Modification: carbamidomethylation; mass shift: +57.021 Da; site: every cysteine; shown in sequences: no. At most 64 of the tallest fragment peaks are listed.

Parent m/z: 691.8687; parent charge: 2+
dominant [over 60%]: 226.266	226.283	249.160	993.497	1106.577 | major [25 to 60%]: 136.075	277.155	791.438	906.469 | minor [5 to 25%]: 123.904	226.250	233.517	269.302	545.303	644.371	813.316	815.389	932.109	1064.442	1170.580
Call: YLISDFVEIQR (99%)
Calculated monoisotopic mass: 1381.7242 Da | Precursor mass error: -1.0 ppm | Explained intensity: 65% | Bonds covered: 6 of 10 | Source protein: DNA-directed RNA polymerase subunit beta N-terminal section (rpoB1, Q8HTL6) | Species: Chlamydomonas reinhardtii | Observed mass: 1381.723 Da
Assigned peaks: imm. Y 136.075, a2 249.160, b2 277.155, y4 545.303, y5 644.371, y6 791.438, y7 906.469, y8 993.497, y9 1106.577

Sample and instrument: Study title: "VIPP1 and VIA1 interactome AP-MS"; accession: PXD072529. Species in the dataset: Synechocystis sp. PCC 6803 and Chlamydomonas reinhardtii. Sample conditions: extract: co-immunoprecipitation eluate, in-gel trypsin digest. Digestion of the proteins employed trypsin. Acquired with HCD fragmentation.